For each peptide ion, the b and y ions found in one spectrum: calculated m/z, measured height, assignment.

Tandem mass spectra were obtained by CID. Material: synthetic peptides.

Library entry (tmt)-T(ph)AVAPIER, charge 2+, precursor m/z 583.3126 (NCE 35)
175.119   24.0% "y_1"
304.162   5.0% "y_2"
411.184   52.0% "b_1"
482.221   16.0% "b_2"
514.298   74.0% "y_4"
652.327   70.0% "b_4"
684.404   26.0% "y_6"
755.441   100.0% "y_7"
862.464   11.0% "b_6"
991.506   23.0% "b_7"

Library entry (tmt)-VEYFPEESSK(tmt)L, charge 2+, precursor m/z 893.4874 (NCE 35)
329.239   11.0% "b_1"
458.281   34.0% "b_2"
489.360   5.0% "y_2"
509.785   1.0% "y_7 2+"
576.392   5.0% "y_3"
621.345   47.0% "b_3"
663.424   21.0% "y_4"
664.850   9.0% "y_9 2+"
768.413   64.0% "b_4"
792.466   17.0% "y_5"
827.940   55.0% "b_10 2+"
865.466   2.0% "b_5"
921.509   3.0% "y_6"
994.508   12.0% "b_6"
1018.562   100.0% "y_7"
1123.551   14.0% "b_7"
1165.630   30.0% "y_8"
1210.583   2.0% "b_8"
1297.615   2.0% "b_9"
1328.694   25.0% "y_9"
1457.736   19.0% "y_10"

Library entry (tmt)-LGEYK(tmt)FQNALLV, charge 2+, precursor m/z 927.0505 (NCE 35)
343.254   3.0% "b_1"
400.276   2.0% "b_2"
529.318   4.0% "b_3"
598.858   3.0% "b_6 2+"
657.393   1.0% "y_6"
662.887   7.0% "b_7 2+"
692.382   3.0% "b_4"
719.908   29.0% "b_8 2+"
727.416   1.0% "y_10 2+"
755.427   44.0% "b_9 2+"
755.927   25.0% "y_11 2+"
804.461   3.0% "y_7"
811.969   100.0% "b_10 2+"
868.511   81.0% "b_11 2+"
1049.640   2.0% "b_5"
1161.719   1.0% "y_8"
1196.708   3.0% "b_6"
1324.783   4.0% "y_9"
1510.847   3.0% "y_11"

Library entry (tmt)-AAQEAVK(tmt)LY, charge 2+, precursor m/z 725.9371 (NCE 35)
301.207   10.0% "b_1"
372.244   10.0% "b_2"
500.303   11.0% "b_3"
540.319   2.0% "y_7 2+"
578.858   100.0% "b_7 2+"
629.346   18.0% "b_4"
635.400   95.0% "b_8 2+"
652.423   19.0% "y_3"
700.383   15.0% "b_5"
751.492   9.0% "y_4"
799.451   18.0% "b_6"
822.529   19.0% "y_5"
951.571   13.0% "y_6"
1079.630   11.0% "y_7"
1150.667   15.0% "y_8"